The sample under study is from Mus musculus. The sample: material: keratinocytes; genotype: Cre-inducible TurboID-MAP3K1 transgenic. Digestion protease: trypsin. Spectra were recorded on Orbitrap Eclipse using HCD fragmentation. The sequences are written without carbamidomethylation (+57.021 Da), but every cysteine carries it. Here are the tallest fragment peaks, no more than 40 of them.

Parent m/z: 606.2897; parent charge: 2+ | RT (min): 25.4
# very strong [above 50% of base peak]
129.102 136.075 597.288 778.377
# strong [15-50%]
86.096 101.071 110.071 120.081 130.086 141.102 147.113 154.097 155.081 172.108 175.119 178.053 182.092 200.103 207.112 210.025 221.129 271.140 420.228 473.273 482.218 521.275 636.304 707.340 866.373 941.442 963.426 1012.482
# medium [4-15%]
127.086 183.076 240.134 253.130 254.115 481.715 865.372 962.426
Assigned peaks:
129.102,y1-H2O
136.075,immonium Y
778.377,y7
597.288,precursor-H2O++
707.340,y6
521.275,y4
86.096,immonium L/I
1012.482,y9
941.442,y8
147.113,y1
271.140,b3
200.103,b2
182.092,b2-H2O
172.108,a2
636.304,y5
101.071,a1
420.228,y3
130.086,y1-NH3
253.130,b3-H2O
183.076,b2-NH3
254.115,b3-NH3
Top candidate: QAAYAADTCLK
ID confidence: 0.99
Could also be: none close
Mods: only the fixed ones | Formula: C51H82N14O18S | Calculated monoisotopic mass: 1210.5652 Da | Precursor mass error: -0.3 ppm | Intensity explained: 66% | Bonds covered: 8 of 10 | From protein: Collagen alpha-1(XVII) chain (Col17a1, Q07563) | Protein positions: 394-404 | Species: Mus musculus | Neutral mass: 1210.565 Da